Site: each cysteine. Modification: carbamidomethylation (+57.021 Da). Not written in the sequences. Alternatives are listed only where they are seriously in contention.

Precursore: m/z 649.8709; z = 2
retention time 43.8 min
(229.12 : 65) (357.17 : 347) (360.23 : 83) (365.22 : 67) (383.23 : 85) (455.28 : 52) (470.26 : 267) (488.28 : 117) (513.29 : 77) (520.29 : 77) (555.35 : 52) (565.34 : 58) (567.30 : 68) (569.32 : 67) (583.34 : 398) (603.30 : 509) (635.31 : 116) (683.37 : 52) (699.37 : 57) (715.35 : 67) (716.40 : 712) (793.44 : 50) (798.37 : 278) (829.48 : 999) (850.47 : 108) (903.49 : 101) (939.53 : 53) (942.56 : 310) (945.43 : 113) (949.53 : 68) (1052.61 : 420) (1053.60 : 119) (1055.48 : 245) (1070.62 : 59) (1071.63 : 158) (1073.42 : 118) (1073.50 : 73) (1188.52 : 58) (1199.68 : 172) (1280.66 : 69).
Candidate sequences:
* DIQLLIDQVNK, very high, 99%
Mods: none
Formula: C57H99N15O19
Bonds covered: 7 of 10
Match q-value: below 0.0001
Protein: Cell division protein FtsA (ftsA, A0A1M5FU04)
Protein positions: 107-117
Protein's organism: Flavobacterium johnsoniae
Precursor neutral mass: 1297.727 Da
Assigned peaks: 229.12 is b(2), 357.17 is b(3), 360.23 is y(3), 455.28 is int(LLID), 470.26 is b(4), 488.28 is y(4), 555.35 is a(5), 565.34 is b(5)-H2O, 583.34 is b(5), 603.30 is y(5), 699.37 is y(6)-NH3, 716.40 is y(6), 793.44 is b(7)-H2O, 829.48 is y(7), 939.53 is b(8), 942.56 is y(8), 1052.61 is y(9)-H2O, 1053.60 is y(9)-NH3, 1070.62 is y(9)

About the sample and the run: Species: Flavobacterium johnsoniae. The peptides come from proteins digested with trypsin. The measurements were made on timsTOF Pro.